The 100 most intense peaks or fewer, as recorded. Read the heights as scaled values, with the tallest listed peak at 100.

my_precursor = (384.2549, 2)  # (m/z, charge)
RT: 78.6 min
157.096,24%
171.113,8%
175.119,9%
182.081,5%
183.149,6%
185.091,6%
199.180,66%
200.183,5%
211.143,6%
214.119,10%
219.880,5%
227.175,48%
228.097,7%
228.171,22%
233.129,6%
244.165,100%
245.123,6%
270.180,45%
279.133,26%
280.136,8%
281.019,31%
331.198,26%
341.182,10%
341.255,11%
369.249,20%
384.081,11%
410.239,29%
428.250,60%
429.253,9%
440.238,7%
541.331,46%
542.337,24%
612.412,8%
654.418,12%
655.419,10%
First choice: ILIPSPK [0.99]
Formula: C37H66N8O9
Monoisotopic mass: 766.4953 Da
Precursor mass error: -0.0 ppm
Share of listed intensity explained: 65%
Bonds covered: 5 of 6
Protein match: 2,3-bisphosphoglycerate-independent phosphoglycerate mutase (gpmI, Q9HU53)
Protein positions: 359-365
Neutral mass: 766.495 Da
Stretches of unproven order: P6-K7
Fragment matches: {"157.096": "internal-PS-CO", "183.149": "internal-IP-CO", "185.091": "internal-PS", "199.180": "a2", "200.183": "a2 13C", "211.143": "internal-IP", "227.175": "b2", "244.165": "y2", "331.198": "y3", "410.239": "y4-H2O", "428.250": "y4", "429.253": "y4 13C", "541.331": "y5", "542.337": "y5 13C", "654.418": "y6", "655.419": "y6 13C"}

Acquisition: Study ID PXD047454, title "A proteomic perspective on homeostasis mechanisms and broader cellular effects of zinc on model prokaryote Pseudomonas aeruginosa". The sample material stems from Pseudomonas aeruginosa PAO1. Conditions of this sample: material: cells; medium: M9 minimal medium; time: 16 h (mid-log phase). Protease: trypsin. The experiment used Q Exactive as its mass spectrometer.